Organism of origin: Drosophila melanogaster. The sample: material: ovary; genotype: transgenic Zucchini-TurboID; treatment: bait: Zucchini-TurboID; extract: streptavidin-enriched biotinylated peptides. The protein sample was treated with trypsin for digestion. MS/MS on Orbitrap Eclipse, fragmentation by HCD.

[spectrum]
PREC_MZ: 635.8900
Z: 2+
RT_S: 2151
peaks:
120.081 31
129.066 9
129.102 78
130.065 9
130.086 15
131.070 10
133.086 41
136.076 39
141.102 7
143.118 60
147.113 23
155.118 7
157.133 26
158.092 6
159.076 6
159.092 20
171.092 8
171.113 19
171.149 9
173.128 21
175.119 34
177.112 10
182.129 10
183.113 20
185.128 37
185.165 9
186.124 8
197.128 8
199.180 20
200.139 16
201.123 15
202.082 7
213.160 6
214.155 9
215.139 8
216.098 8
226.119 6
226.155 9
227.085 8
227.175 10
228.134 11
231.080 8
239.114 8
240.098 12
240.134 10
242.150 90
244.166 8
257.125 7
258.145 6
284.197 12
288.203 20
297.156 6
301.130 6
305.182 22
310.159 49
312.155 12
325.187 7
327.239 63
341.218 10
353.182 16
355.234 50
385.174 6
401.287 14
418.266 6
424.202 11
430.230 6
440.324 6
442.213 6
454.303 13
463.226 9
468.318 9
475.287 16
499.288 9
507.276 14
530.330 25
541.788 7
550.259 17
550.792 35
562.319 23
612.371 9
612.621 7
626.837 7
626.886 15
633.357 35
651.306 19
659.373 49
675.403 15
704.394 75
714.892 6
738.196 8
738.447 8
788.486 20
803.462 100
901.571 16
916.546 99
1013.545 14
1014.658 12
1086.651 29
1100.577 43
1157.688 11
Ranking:
#1 IAGIIVAASGISAK | 99%
Modifications: none | Chemical formula: C57H103N15O17 | Precursor mass error: -0.1 ppm | Matched intensity: 46% | Bond coverage: 12 of 13 | Source protein: DNA replication licensing factor Mcm5 (Mcm5, Q9VGW6) | Protein's organism: Drosophila melanogaster | Observed mass: 1269.765 Da | Order not fixed by the main ion series: S12-A13
Fragment assignments:
- y9, 803.462
- y10, 916.546
- b3, 242.150
- y1-H2O, 129.102
- y8, 704.394
- a4, 327.239
- b4, 355.234
- b2, 185.128
- y7, 633.357
- y12, 1086.651
- a2, 157.133
- y1, 147.113
- y6, 562.319
- y3, 305.182
- y5, 475.287
- y2-H2O, 200.139
- y2-NH3, 201.123
- y1-NH3, 130.086
- p-H2O^2+, 626.886
- GII internal, 284.197
- y13, 1157.688
- SGI-H2O internal, 240.134
- a3, 214.155
- b5, 468.318
- ASG internal, 216.098
- y4, 418.266
- a5, 440.324
- SGI internal, 258.145